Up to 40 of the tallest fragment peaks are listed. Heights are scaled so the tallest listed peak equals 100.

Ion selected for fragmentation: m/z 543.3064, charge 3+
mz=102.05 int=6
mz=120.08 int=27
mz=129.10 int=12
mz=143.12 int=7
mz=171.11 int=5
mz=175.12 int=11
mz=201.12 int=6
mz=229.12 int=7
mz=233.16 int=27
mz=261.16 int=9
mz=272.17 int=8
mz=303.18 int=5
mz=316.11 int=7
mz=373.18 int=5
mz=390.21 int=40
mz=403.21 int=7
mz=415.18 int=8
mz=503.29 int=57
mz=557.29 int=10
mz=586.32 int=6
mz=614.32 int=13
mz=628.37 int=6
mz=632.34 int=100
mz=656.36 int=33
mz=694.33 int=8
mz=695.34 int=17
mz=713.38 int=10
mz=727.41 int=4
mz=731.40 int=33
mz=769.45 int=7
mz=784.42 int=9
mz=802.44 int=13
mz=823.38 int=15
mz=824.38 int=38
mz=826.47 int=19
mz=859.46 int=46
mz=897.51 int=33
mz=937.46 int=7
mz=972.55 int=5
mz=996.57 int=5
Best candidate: IKDEAVIGAVELSQR
Est. probability: 98%
Mass error: +2.0 ppm | Share of listed intensity explained: 70% | Bond coverage: 10 of 14 | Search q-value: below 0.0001 | Species: Cellulophaga lytica | Order not shown by the fragments: I1-A5
Annotated peaks: 102.05: E immonium, 143.12: int(AV-CO), 171.11: int(AV), 175.12: y1, 201.12: int(LS), 229.12: int(VE), 303.18: y2, 316.11: int(DEA), 373.18: y3-NH3, 390.21: y3, 415.18: int(DEAV), 503.29: y4, 557.29: b5, 614.32: y5-H2O, 628.37: a6, 632.34: y5, 656.36: b6, 731.40: y6, 769.45: b7, 802.44: y7, 826.47: b8, 859.46: y8, 897.51: b9, 972.55: y9, 996.57: b10

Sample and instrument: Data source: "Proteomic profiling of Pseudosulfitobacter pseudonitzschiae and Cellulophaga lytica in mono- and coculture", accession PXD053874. Species in the dataset: Cellulophaga lytica and Pseudosulfitobacter pseudonitzschiae. Experimental condition: material: cells from agar colonies; medium: RMAR agar (1.2% agar). The proteins underwent trypsin digestion. Fragmentation was carried out by HCD, with Orbitrap Exploris 480 as the instrument.